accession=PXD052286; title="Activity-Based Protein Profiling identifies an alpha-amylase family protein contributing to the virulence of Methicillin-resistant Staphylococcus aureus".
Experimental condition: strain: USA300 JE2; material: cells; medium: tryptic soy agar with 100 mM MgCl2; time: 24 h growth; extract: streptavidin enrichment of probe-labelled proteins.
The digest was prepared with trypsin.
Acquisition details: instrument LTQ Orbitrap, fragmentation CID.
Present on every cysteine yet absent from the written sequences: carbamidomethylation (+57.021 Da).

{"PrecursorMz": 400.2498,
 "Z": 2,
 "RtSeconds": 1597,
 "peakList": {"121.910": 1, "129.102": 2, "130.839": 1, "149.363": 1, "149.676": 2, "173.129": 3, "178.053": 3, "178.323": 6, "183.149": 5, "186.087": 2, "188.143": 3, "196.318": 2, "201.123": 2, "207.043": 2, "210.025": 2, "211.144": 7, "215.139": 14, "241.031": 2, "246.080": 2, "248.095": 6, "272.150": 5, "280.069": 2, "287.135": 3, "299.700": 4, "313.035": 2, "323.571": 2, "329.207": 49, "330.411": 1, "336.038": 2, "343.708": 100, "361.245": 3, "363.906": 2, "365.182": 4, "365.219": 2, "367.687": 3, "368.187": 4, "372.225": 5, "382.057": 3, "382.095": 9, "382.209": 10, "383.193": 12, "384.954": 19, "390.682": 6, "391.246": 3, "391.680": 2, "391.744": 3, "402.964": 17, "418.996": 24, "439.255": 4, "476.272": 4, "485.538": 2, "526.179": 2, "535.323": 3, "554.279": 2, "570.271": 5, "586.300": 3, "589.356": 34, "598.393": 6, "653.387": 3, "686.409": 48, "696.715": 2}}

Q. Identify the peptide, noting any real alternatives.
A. {"LPLDTLK": "95%"}

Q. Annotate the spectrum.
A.
y1-H2O+: 129.102
a2+: 183.149
b2+: 211.144
internal TL: 215.139
y6++: 343.708
y3+: 361.245
precursor-H2O++: 391.246
b4+: 439.255
y4+: 476.272
y5+: 589.356
b6+: 653.387
y6+: 686.409

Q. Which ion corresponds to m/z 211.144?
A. Ion b2+ is the peak at m/z 211.144: the first 2 residues (LP), charge 1+.